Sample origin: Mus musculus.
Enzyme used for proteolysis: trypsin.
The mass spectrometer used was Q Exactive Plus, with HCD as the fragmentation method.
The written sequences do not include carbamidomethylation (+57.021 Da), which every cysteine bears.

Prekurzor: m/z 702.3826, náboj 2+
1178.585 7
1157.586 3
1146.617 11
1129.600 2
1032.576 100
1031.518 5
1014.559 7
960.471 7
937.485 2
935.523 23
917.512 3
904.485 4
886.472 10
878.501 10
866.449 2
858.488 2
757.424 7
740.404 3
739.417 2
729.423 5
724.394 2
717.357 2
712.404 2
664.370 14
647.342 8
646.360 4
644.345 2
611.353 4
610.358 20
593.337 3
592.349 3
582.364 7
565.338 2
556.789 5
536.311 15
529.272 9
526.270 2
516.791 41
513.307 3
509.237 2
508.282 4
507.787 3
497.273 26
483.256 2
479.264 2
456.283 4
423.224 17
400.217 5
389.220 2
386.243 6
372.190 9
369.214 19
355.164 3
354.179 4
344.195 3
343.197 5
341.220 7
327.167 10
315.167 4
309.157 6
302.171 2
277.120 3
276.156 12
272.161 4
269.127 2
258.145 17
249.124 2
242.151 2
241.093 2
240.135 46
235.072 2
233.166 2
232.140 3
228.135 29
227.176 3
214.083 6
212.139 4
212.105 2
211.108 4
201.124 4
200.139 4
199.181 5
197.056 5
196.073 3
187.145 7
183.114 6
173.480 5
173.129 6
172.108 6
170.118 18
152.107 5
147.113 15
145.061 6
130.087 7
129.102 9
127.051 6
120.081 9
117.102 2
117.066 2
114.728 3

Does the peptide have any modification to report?
Yes. Modification(s): hydroxyisobutyrylation on K7.

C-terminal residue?
Residue: lysine (K).

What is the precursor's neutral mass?
The m/z less the proton mass (1.00728), all multiplied by 2, is 1402.751 Da.

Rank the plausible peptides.
GSLNPGK[hydroxyisobutyryl]QLFEK
P(correct): 90%
Other contenders: none close

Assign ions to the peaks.
* 117.066 = a2
* 120.081 = imm F
* 127.051 = b2-H2O
* 129.102 = y1-H2O
* 130.087 = y1-NH3
* 145.061 = b2
* 147.113 = y1
* 173.129 = int. SL-CO
* 183.114 = int. SL-H2O
* 200.139 = int. LN-CO
* 201.124 = int. SL
* 212.105 = int. NP
* 228.135 = int. LN
* 240.135 = b3-H2O
* 242.151 = int. QL
* 249.124 = int. FE-CO
* 258.145 = b3
* 269.127 = int. NPG
* 272.161 = int. GK[hydroxyisobutyryl]
* 276.156 = y2
* 277.120 = int. FE
* 315.167 = int. SLN
* 343.197 = int. K[hydroxyisobutyryl]Q
* 344.195 = a4
* 354.179 = b4-H2O
* 355.164 = b4-NH3
* 369.214 = int. PGK[hydroxyisobutyryl]
* 372.190 = b4
* 389.220 = int. QLF
* 400.217 = int. GK[hydroxyisobutyryl]Q
* 423.224 = y3
* 456.283 = int. K[hydroxyisobutyryl]QL
* 483.256 = int. NPGK[hydroxyisobutyryl]
* 497.273 = int. PGK[hydroxyisobutyryl]Q
* 507.787 = y8-H2O++
* 508.282 = y8-NH3++
* 509.237 = b6-NH3
* 513.307 = int. GK[hydroxyisobutyryl]QL
* 516.791 = y8++
* 526.270 = b6
* 536.311 = y4
* 610.358 = int. PGK[hydroxyisobutyryl]QL
* 646.360 = y5-H2O
* 647.342 = y5-NH3
* 664.370 = y5
* 712.404 = a7
* 740.404 = b7
* 757.424 = int. PGK[hydroxyisobutyryl]QLF
* 878.501 = y6
* 917.512 = y7-H2O
* 935.523 = y7
* 1014.559 = y8-H2O
* 1032.576 = y8
* 1129.600 = y9-NH3
* 1146.617 = y9

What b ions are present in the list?
b2, b3, b4, b6 and b7.